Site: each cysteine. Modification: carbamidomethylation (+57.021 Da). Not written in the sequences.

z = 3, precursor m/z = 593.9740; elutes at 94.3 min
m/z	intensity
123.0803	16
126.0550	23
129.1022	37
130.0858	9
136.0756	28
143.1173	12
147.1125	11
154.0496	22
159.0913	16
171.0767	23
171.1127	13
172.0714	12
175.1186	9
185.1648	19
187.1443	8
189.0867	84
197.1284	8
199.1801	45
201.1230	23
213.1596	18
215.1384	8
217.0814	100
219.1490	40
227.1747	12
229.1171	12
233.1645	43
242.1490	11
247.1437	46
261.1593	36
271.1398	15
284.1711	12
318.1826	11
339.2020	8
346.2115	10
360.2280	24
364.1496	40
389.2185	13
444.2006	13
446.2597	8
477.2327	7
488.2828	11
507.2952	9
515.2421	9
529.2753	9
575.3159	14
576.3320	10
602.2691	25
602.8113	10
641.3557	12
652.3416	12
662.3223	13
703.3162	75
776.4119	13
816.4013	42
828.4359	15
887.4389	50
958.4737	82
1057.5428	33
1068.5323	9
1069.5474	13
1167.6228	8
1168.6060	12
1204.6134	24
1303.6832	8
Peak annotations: 129.1022 (y1-H2O), 130.0858 (y1-NH3), 143.1173 (internal VA-CO), 147.1125 (y1), 171.1127 (internal VA), 185.1648 (internal IV-CO), 187.1443 (internal IT-CO), 189.0867 (a2), 197.1284 (internal IT-H2O), 213.1596 (internal IV), 215.1384 (internal IT), 217.0814 (b2), 219.1490 (internal VF-CO), 233.1645 (internal FI-CO), 242.1490 (internal VAA), 247.1437 (internal VF), 261.1593 (internal FI), 284.1711 (y2), 318.1826 (internal FVA), 346.2115 (internal VFV), 360.2280 (internal FIV), 364.1496 (b3), 389.2185 (internal FVAA), 444.2006 (y3), 477.2327 (b4), 507.2952 (internal FIVF), 515.2421 (y4), 529.2753 (y10(2+)), 602.2691 (y5), 602.8113 (y11(2+)), 652.3416 (y12(2+)), 703.3162 (y6), 816.4013 (y7), 887.4389 (y8), 958.4737 (y9), 1057.5428 (y10), 1204.6134 (y11), 1303.6832 (y12)
Best hit: SEFIVFVAAITSACHK 99%
Modifications: only the fixed ones
Formula: C81H126N20O23S
From protein: Protein S100-P (S100P, P25815)
Position in protein: 72-87
Observed mass: 1778.900 Da
Stretches of unproven order: S1-E2

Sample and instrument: Sample origin: Homo sapiens. Recorded for this sample: material: lung tissue; clinical group: adjacent non-malignant lung tissue; method: nanoLC-MS/MS, Q Exactive Plus, data-dependent, label-free. Note that fragmentation was by HCD.